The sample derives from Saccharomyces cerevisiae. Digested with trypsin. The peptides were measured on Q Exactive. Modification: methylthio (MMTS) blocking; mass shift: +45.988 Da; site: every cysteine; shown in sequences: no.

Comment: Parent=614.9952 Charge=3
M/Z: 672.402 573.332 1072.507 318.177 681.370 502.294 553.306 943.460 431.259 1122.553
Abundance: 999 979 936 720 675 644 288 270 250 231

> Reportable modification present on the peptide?
The answer is no.

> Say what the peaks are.
* 318.177 = y3
* 431.259 = y4
* 502.294 = y5
* 553.306 = b5
* 573.332 = y6
* 672.402 = y7
* 681.370 = b6
* 943.460 = b8
* 1072.507 = b9

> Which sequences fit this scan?
VRAPEQFDEVVAAIGNK (confidence 99%)

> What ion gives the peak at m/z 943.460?
The peak at m/z 943.460 is assigned to b8, which represents the first 8 residues (VRAPEQFD), charge 1+.